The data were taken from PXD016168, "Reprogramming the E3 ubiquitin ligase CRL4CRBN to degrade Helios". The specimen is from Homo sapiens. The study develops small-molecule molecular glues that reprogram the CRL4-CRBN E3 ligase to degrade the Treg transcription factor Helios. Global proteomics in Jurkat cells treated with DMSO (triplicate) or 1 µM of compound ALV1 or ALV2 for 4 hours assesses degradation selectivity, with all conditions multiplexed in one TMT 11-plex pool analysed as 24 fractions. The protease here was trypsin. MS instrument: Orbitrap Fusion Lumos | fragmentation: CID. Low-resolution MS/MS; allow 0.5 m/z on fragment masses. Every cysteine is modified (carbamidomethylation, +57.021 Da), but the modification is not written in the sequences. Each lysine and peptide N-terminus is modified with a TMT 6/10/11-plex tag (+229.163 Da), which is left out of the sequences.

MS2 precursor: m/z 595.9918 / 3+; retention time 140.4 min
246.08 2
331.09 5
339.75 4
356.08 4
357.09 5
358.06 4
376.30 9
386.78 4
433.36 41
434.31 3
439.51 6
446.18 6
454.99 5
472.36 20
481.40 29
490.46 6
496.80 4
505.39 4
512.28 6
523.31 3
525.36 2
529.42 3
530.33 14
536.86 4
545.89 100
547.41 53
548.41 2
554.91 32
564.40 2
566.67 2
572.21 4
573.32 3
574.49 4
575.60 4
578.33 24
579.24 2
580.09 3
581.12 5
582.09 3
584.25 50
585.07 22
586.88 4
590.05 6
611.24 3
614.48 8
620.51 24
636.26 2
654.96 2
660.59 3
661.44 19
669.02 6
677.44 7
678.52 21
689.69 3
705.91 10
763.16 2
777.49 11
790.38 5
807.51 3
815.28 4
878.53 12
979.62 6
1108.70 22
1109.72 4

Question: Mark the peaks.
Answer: 545.89 is b7-H2O²⁺, 547.41 is y3, 433.36 is y2, 554.91 is b7²⁺, 481.40 is b6-H2O²⁺, 620.51 is b8²⁺, 1108.70 is b7, 678.52 is y4, 661.44 is y4-NH3, 530.33 is y3-NH3, 878.53 is b5, 777.49 is b4, 705.91 is b10²⁺, 376.30 is y1, 614.48 is b3, 979.62 is b6, 490.46 is b6²⁺, 454.99 is y6²⁺, 339.75 is y4²⁺, 505.39 is y7²⁺, 586.88 is y8²⁺, 1109.72 is b7 isotope, 434.31 is y2 isotope, 807.51 is y5, 529.42 is y3-H2O, 548.41 is y3 isotope

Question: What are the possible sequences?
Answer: WVVYTTEMNGK
Estimated confidence: 0.99

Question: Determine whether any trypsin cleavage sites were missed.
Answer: Count: 0.

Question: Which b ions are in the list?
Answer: b3, b4, b5, b6, b7, b8 and b10.

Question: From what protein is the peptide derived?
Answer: NADH dehydrogenase [ubiquinone] 1 alpha subcomplex subunit 12 (NDUFA12, Q9UI09), residues 61 to 71.

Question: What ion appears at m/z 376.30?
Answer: m/z 376.30 represents y1, namely the last residue (K), charge 1+.